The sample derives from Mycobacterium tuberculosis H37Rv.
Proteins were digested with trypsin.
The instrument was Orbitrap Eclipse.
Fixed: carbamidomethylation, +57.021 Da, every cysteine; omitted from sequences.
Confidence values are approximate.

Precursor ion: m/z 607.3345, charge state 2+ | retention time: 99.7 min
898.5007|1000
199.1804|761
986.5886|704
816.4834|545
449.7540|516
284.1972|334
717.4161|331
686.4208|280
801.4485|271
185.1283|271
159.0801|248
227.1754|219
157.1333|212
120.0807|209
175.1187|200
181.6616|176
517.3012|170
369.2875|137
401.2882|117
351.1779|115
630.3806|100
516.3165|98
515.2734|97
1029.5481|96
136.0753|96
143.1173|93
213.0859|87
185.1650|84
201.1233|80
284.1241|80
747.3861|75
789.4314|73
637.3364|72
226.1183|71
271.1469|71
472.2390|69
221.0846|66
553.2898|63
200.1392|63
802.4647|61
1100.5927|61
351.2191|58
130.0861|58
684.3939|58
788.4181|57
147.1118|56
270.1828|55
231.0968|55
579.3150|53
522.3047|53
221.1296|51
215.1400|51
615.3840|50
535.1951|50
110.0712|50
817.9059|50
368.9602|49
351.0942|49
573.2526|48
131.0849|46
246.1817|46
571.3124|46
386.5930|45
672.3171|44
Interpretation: LAMPDAVDLLR - confident, 99%
Mods: none | Molecular formula: C53H92N14O16S | Calculated monoisotopic mass: 1212.6536 Da | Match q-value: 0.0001 | Source protein: Probable PhiRv1 integrase (Rv1586c, O06604) | Residues: 338-348 | Protein's organism: Mycobacterium tuberculosis | Residues the ladder does not order: L1-A2
Peak annotations:
  157.1333 a2
  175.1187 y1
  185.1283 b2
  284.1241 internal-PDA
  401.2882 y3
  449.7540 y8^2
  515.2734 y9^2
  516.3165 y4
  615.3840 y5
  686.4208 y6
  801.4485 y7
  898.5007 y8
  1029.5481 y9
Another precursor seems to contribute: LIGIVSIGDVVK (2+), giving y1 147.1118, b2 227.1754, y2 246.1817, b3 284.1972, y5 517.3012, y6 630.3806, y7 717.4161, y8 816.4834, y10 986.5886